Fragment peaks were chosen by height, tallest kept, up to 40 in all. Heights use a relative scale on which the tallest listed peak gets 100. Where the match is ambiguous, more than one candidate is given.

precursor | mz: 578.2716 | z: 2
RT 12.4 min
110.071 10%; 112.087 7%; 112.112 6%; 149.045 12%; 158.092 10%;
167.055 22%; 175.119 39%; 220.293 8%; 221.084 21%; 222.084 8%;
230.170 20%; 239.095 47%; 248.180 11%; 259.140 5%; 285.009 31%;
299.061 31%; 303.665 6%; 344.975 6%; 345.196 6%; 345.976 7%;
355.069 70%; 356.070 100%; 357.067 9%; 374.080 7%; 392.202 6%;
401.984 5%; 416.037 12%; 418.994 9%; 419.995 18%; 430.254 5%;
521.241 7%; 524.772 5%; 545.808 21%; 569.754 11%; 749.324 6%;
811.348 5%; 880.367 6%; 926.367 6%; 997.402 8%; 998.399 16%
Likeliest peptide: [TMT6plex]-MNNC[Carbamidomethyl]MTR
Confidence: 90%
Modified residues: a TMT 6/10/11-plex tag on the N-terminus and carbamidomethylation on C4 | Error: +7.7 ppm | Backbone bonds with an ion: 3 of 6 | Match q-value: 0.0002
Peak identities:
immonium R-NH3	112.087
y1-NH3	158.092
y1	175.119
intact tag	230.170
y2-NH3	259.140
prec-NH3^2+	569.754
b4	749.324
b5	880.367

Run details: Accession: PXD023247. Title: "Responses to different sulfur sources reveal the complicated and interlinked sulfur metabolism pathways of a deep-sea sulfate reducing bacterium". The sample under study is from Oceanidesulfovibrio marinus. Conditions of this sample: run type: fraction series; strain: CS1; material: cells. Digestion enzyme: trypsin. Mass spectrometer: Q Exactive Plus. Fragmentation method: HCD.